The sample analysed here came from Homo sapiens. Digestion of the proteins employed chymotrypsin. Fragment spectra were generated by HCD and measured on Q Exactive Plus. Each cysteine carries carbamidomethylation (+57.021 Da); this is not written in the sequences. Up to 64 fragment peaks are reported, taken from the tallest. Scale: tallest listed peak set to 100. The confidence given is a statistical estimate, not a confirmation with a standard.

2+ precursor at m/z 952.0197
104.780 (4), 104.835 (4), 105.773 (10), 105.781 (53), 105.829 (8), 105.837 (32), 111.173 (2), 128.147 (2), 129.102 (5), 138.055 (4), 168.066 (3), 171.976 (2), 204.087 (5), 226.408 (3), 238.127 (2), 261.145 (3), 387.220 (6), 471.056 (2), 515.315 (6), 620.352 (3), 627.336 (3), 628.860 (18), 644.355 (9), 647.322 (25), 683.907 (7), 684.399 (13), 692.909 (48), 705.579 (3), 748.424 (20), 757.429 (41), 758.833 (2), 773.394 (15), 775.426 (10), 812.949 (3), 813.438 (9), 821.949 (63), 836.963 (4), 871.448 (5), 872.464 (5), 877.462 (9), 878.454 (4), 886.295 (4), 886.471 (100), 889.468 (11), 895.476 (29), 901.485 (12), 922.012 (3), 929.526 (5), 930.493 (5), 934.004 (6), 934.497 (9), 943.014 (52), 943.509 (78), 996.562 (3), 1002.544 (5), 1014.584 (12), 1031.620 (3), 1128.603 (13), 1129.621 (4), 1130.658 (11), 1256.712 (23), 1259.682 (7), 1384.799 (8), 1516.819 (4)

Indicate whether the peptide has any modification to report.
Modifications to report: none.

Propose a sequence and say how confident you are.
- VMRKEEKLNKKEEEL (prob. 0.99)

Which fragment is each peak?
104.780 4 ?
104.835 4 ?
105.773 10 ?
105.781 53 ?
105.829 8 ?
105.837 32 ?
111.173 2 ?
128.147 2 ?
129.102 5 ?
138.055 4 ?
168.066 3 ?
171.976 2 ?
204.087 5 ?
226.408 3 ?
238.127 2 ?
261.145 3 y(2)
387.220 6 b(3)
471.056 2 ?
515.315 6 b(4)
620.352 3 b(10)-NH3++
627.336 3 b(5)-NH3
628.860 18 b(10)++
644.355 9 b(5)
647.322 25 y(5)
683.907 7 b(11)-H2O++
684.399 13 b(11)-NH3++
692.909 48 b(11)++
705.579 3 ?
748.424 20 b(12)-H2O++
757.429 41 b(12)++
758.833 2 ?
773.394 15 b(6)
775.426 10 y(6)
812.949 3 b(13)-H2O++
813.438 9 b(13)-NH3++
821.949 63 b(13)++
836.963 4 y(13)++
871.448 5 y(7)-H2O
872.464 5 ?
877.462 9 b(14)-H2O++
878.454 4 ?
886.295 4 ?
886.471 100 b(14)++
889.468 11 y(7)
895.476 29 ?
901.485 12 b(7)
922.012 3 ?
929.526 5 ?
930.493 5 ?
934.004 6 ?
934.497 9 ?
943.014 52 parent-H2O++
943.509 78 parent-NH3++
996.562 3 b(8)-H2O
1002.544 5 y(8)
1014.584 12 b(8)
1031.620 3 ?
1128.603 13 b(9)
1129.621 4 ?
1130.658 11 y(9)
1256.712 23 b(10)
1259.682 7 y(10)
1384.799 8 b(11)
1516.819 4 y(12)

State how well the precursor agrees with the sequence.
The m/z calculates to 952.0195, so the error is +0.2 ppm.

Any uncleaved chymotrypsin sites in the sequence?
Count: 1. Location: after L8.